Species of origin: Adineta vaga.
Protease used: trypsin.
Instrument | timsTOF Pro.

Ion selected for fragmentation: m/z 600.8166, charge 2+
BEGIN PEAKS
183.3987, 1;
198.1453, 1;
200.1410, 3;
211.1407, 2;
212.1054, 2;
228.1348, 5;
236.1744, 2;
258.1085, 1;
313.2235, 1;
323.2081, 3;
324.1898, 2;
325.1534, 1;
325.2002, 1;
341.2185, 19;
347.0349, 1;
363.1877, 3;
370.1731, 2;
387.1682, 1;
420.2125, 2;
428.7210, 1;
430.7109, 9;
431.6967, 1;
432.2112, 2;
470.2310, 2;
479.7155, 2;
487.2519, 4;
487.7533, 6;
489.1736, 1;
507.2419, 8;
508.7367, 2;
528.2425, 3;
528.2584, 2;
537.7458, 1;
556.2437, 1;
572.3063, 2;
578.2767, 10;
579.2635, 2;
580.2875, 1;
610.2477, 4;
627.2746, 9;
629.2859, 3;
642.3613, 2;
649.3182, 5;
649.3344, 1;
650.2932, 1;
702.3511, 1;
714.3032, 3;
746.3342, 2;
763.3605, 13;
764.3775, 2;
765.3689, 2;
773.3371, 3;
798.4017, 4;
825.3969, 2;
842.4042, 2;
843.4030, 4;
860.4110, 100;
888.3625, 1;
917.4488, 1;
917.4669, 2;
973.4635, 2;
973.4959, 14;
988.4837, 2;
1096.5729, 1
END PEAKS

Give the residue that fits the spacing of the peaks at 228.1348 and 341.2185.
Subtraction gives 113.0837, which matches the residue mass of leucine or isoleucine (L/I) (113.0841).

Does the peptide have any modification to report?
No, none to report.

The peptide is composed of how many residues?
It contains 12 residues.

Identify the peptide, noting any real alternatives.
* NLLPNAASGESK: 0.99

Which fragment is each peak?
ion	m/z
a2	200.14
internal-PN	212.11
b2	228.13
a3	313.22
b3-H2O	323.21
b3-NH3	324.19
b3	341.22
y3	363.19
y4	420.21
y9^2	430.71
y10^2	487.25
y5	507.24
y6	578.28
y7	649.32
y8-NH3	746.33
y8	763.36
y9-H2O	842.40
y9	860.41
y10	973.50

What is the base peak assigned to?
The m/z 860.4110 peak is y9, meaning the last 9 residues (PNAASGESK), charge 1+.